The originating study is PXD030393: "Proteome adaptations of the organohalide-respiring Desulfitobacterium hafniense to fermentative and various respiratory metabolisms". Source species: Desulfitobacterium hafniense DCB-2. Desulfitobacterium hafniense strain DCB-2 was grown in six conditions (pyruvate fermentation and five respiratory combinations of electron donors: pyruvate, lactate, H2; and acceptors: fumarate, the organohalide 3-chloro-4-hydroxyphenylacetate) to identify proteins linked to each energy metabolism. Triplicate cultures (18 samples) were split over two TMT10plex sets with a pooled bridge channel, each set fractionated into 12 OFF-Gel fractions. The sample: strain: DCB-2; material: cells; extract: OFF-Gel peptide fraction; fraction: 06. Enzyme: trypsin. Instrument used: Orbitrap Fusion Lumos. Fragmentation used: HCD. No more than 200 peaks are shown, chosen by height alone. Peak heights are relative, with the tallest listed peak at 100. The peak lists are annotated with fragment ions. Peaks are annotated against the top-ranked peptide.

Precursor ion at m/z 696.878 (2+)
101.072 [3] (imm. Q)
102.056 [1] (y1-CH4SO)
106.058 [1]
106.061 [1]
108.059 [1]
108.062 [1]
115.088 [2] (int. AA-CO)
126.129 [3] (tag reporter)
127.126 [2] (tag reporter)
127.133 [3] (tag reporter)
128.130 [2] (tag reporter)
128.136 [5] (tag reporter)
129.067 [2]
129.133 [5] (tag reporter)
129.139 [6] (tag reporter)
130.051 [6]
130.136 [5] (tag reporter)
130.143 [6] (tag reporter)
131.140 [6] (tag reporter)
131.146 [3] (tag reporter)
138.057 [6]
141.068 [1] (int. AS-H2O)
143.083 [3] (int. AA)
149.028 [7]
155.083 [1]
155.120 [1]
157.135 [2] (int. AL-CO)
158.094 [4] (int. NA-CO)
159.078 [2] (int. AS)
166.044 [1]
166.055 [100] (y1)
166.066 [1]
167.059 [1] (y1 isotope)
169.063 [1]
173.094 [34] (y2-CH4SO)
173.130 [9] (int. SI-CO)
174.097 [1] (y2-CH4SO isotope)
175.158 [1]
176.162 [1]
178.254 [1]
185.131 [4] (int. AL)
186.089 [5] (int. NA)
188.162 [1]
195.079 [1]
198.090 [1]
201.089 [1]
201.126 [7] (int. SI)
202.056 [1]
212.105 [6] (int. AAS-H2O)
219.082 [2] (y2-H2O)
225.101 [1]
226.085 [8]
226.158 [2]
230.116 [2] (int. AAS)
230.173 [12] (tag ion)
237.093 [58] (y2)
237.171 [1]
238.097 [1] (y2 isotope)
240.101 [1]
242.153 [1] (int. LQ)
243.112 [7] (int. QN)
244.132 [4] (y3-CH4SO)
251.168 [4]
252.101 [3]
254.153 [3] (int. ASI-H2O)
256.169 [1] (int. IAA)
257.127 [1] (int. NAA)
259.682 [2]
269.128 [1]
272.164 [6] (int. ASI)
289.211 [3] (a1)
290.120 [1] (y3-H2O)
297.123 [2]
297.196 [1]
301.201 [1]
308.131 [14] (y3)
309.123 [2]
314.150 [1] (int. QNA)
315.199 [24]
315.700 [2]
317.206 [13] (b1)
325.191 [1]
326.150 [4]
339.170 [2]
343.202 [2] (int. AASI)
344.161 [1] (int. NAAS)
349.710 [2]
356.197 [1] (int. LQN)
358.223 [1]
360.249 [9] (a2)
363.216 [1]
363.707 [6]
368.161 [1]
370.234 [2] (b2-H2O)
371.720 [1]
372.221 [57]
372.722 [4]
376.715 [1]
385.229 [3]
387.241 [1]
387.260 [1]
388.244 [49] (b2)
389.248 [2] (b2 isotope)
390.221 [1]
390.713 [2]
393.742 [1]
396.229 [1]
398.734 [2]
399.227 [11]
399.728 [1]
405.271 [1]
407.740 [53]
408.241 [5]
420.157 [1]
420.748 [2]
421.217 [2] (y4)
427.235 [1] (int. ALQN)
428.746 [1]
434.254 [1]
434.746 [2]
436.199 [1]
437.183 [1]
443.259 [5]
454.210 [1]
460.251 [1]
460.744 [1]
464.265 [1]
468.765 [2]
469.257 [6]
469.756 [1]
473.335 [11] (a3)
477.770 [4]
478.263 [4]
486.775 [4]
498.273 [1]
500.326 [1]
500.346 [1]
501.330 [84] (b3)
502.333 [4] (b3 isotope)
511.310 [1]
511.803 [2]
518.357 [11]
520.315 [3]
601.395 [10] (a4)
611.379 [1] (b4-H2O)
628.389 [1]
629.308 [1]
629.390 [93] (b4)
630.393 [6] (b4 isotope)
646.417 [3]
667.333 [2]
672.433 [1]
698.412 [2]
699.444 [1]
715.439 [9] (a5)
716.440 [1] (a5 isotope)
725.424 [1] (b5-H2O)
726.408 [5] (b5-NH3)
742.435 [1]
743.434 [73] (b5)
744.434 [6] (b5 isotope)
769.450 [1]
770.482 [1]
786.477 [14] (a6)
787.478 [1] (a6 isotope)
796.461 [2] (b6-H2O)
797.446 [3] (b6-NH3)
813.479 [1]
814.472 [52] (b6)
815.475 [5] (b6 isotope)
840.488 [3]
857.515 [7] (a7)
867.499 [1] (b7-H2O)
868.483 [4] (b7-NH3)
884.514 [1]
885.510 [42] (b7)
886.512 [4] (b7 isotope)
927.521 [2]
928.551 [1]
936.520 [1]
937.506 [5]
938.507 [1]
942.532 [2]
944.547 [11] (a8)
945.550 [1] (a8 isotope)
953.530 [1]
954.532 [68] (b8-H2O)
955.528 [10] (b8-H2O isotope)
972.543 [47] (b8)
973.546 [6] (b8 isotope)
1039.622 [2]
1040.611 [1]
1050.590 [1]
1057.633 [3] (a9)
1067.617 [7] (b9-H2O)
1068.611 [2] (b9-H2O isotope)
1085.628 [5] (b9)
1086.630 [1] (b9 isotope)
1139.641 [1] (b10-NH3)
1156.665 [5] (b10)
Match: [+229.1629]-SALQNAASIAAM[+15.9949] (99%)
Modifications: a TMT 6/10/11-plex tag on the N-terminus and oxidation on M12 | Formula: C55[13C]4H102N15[15N]O20S | Theoretical neutral mass: 1391.7282 Da | Matched intensity: 75% | Source protein: Chaperonin GroEL (groEL, B8FNT7) | Protein positions: 499-510 | Organism: Desulfitobacterium hafniense | Neutral mass: 1391.741 Da | Peptide ends: one end was not made by the enzyme